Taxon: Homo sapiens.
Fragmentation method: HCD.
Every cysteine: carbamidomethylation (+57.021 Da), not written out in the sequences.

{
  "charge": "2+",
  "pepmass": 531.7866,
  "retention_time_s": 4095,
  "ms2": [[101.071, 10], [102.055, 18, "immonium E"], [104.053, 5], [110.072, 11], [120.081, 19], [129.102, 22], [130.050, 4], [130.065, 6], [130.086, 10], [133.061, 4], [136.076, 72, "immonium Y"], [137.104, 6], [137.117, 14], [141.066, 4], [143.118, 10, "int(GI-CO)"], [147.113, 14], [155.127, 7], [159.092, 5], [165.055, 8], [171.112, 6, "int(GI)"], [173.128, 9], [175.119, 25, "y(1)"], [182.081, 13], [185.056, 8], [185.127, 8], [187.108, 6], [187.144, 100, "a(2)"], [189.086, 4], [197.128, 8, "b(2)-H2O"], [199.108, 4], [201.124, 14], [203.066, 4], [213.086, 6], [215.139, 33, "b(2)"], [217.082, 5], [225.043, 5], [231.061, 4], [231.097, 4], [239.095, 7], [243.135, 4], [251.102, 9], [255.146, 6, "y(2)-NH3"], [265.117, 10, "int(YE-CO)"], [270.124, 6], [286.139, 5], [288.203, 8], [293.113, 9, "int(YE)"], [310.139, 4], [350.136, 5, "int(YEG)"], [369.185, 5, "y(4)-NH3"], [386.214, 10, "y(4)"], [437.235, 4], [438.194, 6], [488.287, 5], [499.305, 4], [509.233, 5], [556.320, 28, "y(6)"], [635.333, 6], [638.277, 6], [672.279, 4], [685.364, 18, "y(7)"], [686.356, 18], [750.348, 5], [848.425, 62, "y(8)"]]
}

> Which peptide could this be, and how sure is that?
TIYEGIGGPR [0.99]

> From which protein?
Collagen alpha-1(V) chain (COL5A1, P20908), residues 440 to 449.

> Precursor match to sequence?
The theoretical m/z is 531.7826, which gives an error of +7.6 ppm.